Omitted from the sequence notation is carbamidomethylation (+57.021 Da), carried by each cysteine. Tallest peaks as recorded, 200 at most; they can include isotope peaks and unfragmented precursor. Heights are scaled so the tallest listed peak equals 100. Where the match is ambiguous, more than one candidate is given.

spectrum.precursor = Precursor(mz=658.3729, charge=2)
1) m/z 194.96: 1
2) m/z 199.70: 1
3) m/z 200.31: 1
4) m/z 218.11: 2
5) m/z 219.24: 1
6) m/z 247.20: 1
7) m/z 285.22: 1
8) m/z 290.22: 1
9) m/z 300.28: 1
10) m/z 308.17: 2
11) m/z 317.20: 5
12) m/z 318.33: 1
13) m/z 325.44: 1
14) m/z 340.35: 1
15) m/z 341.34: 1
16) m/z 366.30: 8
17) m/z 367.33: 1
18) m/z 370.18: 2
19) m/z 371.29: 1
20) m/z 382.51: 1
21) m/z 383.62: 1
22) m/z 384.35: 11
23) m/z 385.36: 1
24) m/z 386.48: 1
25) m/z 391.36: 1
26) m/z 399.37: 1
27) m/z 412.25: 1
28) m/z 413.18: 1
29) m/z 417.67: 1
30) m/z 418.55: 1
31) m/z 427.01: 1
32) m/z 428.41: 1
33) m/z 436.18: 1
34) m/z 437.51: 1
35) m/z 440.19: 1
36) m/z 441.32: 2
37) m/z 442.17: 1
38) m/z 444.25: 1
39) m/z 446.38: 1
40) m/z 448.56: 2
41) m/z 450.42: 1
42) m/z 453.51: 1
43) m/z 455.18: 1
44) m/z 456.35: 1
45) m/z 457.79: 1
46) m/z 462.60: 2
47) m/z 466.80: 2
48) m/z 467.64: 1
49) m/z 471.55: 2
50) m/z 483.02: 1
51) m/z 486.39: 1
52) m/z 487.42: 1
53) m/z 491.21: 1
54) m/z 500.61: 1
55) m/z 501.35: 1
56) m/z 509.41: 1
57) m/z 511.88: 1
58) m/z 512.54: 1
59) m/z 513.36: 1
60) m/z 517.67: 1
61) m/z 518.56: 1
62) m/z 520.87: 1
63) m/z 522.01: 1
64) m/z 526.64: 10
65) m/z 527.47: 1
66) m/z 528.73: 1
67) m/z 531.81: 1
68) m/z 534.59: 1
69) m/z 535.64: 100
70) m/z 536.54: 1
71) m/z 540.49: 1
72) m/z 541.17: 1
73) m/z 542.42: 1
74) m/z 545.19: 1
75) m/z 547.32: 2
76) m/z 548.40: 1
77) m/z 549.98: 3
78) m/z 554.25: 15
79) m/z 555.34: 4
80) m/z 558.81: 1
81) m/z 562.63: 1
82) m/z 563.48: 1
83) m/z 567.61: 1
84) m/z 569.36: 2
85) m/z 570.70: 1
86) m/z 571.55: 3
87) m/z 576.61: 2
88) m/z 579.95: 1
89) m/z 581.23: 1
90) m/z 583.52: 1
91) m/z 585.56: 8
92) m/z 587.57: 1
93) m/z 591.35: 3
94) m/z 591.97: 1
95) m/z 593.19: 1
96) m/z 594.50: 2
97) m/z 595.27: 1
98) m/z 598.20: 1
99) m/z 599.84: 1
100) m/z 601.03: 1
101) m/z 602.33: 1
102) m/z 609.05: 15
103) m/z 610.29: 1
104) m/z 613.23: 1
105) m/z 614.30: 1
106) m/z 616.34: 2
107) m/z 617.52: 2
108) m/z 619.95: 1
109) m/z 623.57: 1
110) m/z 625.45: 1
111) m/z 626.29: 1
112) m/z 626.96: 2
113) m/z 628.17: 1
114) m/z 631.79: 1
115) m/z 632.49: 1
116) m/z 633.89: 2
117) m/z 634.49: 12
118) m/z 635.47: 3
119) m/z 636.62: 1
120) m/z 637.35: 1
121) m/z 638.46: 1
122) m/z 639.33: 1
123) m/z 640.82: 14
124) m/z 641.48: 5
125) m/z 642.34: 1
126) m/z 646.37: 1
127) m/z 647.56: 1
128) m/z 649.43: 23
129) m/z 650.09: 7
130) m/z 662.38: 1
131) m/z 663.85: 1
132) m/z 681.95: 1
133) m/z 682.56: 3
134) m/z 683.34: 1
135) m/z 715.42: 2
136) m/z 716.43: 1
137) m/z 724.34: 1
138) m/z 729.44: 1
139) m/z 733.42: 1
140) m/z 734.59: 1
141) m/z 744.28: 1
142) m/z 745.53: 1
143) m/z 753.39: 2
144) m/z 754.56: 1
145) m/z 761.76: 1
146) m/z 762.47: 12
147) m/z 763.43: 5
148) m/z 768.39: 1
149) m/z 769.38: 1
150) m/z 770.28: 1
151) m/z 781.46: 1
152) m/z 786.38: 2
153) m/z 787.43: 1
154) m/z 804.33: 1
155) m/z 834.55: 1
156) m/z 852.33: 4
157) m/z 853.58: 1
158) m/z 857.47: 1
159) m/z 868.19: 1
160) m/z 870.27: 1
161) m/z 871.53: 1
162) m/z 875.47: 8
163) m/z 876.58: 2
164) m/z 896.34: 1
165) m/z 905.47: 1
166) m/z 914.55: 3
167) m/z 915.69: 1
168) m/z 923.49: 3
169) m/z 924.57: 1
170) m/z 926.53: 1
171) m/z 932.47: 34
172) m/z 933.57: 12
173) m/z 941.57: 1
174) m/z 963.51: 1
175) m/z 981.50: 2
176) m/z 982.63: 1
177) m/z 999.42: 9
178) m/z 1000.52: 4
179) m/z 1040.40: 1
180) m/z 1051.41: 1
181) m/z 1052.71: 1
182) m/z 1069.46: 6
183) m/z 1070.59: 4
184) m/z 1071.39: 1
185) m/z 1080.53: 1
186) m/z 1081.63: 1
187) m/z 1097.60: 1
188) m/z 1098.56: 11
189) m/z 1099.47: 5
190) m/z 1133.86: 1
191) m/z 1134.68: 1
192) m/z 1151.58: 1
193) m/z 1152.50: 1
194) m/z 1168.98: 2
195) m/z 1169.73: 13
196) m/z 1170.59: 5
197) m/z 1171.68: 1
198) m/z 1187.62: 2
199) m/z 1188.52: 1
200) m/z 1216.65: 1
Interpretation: VFHGLKSTEVAK
Match confidence: firm
Other contenders: none
Modified residues: none | Formula: C60H98N16O17 | Calculated monoisotopic mass: 1314.7296 Da | Error: +1.3 ppm | Matched intensity: 67% | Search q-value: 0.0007 | Source protein: Plastin-2 (Lcp1, Q61233) | Organism: Mus musculus | Precursor neutral mass: 1314.731 Da | Order not shown by the fragments: T8-E9
Peak identities: y2 = 218.11, y3 = 317.20, b3-H2O = 366.30, b3-H2O isotope = 367.33, b3 = 384.35, b3 isotope = 385.36, b4 = 441.32, b4 isotope = 442.17, y9++ = 466.80, y10++ = 535.64, y5 = 547.32, y5 isotope = 548.40, b5 = 554.25, b5 isotope = 555.34, b11++ = 585.56, y11++ = 609.05, y6-H2O = 616.34, y6 = 634.49, y6 isotope = 635.47, precursor-H2O++ = 649.43, b6 = 682.56, y7 = 762.47, y7 isotope = 763.43, b8-H2O = 852.33, y8 = 875.47, y8 isotope = 876.58, y9-H2O = 914.55, y9-H2O isotope = 915.69, y9 = 932.47, y9 isotope = 933.57, b9 = 999.42, b9 isotope = 1000.52, y10 = 1069.46, b10 = 1098.56, b10 isotope = 1099.47, b11 = 1169.73, b11 isotope = 1170.59

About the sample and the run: Material from Mus musculus was analysed. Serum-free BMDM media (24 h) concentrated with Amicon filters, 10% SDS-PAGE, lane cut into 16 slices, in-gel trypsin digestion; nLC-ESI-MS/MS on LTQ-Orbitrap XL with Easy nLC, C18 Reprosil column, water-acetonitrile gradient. Experimental condition: run type: fraction series; material: bone marrow-derived macrophage conditioned medium; medium: serum-free medium; time: 24 hours culture; extract: SDS-PAGE gel slices, in-gel trypsin digest. The proteins had been digested by trypsin. Fragment masses are of low resolution, good to about 0.5 m/z.